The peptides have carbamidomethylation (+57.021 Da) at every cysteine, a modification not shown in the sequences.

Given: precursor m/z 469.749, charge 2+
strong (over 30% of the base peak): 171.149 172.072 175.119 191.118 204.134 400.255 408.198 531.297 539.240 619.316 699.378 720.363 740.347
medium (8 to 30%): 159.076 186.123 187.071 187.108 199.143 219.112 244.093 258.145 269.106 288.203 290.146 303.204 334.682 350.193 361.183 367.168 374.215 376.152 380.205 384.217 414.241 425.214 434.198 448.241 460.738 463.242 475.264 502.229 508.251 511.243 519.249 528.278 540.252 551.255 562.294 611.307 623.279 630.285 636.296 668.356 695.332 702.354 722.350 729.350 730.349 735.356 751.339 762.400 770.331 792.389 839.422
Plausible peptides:
* GNVHMPVGK (99%)
Matched intensity: 32%
Cleavages seen: 7 of 8
Species: Aquifex aeolicus
Cleavage: one end was not made by the enzyme
Matched peaks:
204.13  y2
303.20  y3
400.26  y4
531.30  y5
668.36  y6
334.68  y6++
384.22  y7++
172.07  b2
408.20  b4
539.24  b5
636.30  b6
735.36  b7
792.39  b8
186.12  y2-H2O
187.11  y2-NH3
380.21  a4
511.24  a5
460.74  prec-H2O++

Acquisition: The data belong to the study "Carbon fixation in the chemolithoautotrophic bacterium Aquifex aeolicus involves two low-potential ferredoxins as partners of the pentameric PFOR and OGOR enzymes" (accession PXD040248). The sample derives from Aquifex aeolicus. Sample details: strain: VF5; material: cells; medium: SME mineral medium with thiosulfate under H2/CO2; time: late exponential phase; extract: total protein extract (5% SDS), S-Trap digestion. Digestion: trypsin. Which instrument and fragmentation? Q Exactive and HCD.